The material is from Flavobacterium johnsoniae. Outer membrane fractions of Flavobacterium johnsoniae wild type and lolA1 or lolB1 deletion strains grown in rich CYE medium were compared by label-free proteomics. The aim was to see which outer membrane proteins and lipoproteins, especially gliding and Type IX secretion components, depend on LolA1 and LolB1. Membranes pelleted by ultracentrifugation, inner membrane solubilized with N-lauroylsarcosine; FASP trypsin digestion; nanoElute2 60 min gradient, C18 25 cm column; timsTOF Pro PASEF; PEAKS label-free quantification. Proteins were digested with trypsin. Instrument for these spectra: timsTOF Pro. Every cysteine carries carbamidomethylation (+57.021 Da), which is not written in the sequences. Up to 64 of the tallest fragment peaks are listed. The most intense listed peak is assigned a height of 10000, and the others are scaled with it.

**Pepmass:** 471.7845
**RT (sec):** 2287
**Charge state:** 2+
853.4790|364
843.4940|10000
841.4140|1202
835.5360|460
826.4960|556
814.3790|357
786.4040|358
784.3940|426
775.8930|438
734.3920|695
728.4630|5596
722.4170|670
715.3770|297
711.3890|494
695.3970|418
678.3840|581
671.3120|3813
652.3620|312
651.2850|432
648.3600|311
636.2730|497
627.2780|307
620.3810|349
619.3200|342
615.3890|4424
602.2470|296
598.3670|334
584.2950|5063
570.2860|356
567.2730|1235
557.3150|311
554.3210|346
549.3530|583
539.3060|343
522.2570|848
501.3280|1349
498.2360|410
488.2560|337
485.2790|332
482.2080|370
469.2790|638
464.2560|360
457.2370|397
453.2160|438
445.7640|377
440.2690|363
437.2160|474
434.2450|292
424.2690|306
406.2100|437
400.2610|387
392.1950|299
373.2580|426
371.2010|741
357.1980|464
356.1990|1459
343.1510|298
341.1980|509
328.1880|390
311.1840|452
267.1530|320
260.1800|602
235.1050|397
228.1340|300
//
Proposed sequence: VDLNQILK, high
PTMs: none
Formula: C42H75N11O13
Monoisotopic mass: 941.5546 Da
Precursor mass error: -0.1 ppm
Share of listed intensity explained: 38%
Bond coverage: 4 of 7
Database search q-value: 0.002
Protein's organism: Flavobacterium johnsoniae
Measured neutral mass: 941.554 Da
Fragment annotation: 615.39 (y_5); 728.46 (y_6); 843.49 (y_7); 328.19 (b_3); 570.29 (b_5); 598.37 (y_5-NH3); 469.28 (internal-LNQI)